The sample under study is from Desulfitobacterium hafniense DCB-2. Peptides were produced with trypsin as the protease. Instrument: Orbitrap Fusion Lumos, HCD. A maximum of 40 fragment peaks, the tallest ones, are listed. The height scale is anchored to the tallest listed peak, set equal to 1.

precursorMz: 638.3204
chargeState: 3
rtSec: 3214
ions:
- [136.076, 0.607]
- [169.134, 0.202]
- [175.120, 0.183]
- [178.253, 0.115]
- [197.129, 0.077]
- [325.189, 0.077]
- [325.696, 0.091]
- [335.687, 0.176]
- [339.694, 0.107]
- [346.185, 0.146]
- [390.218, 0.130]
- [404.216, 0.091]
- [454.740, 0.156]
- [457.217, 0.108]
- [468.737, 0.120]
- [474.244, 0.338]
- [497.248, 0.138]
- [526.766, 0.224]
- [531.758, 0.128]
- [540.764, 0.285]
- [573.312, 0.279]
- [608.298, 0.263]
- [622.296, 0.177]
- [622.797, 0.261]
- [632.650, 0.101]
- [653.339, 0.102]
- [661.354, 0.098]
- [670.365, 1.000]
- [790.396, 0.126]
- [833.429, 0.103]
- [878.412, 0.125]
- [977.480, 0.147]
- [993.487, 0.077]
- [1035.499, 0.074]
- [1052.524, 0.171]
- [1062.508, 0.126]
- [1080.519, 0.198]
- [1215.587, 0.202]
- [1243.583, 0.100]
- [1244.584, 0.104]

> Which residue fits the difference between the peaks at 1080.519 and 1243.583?
Difference 163.064, in line with tyrosine (Y) (residue mass 163.063).

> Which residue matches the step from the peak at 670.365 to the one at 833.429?
The match is tyrosine (Y): gap 163.064, residue mass 163.063.

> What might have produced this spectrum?
(tmt)-RYEEEGSYPVQGNR (confidence 0.99)

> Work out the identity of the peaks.
* 175.120 = y(1)
* 346.185 = y(3)
* 474.244 = y(4)
* 573.312 = y(5)
* 670.365 = y(6)
* 335.687 = y(6)^2+
* 833.429 = y(7)
* 977.480 = y(9)
* 339.694 = b(3)^2+
* 404.216 = b(4)^2+
* 468.737 = b(5)^2+
* 993.487 = b(6)
* 497.248 = b(6)^2+
* 1080.519 = b(7)
* 540.764 = b(7)^2+
* 1243.583 = b(8)
* 622.296 = b(8)^2+
* 457.217 = y(4)-NH3
* 653.339 = y(6)-NH3
* 661.354 = b(3)-NH3
* 790.396 = b(4)-NH3
* 1062.508 = b(7)-H2O
* 531.758 = b(7)-H2O^2+
* 1052.524 = a(7)
* 1215.587 = a(8)
* 632.650 = parent-NH3^3+
* 169.134 = int. PV-CO
* 197.129 = int. PV
* 325.189 = int. PVQ
* 136.076 = immonium Y
* 622.797 = b(8)^2+ M+1
* 1244.584 = b(8) M+1

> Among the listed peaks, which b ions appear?
b3, b4, b5, b6, b7 and b8.

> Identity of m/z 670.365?
At m/z 670.365 the ion is y(6), which denotes the last 6 residues (PVQGNR), charge 1+.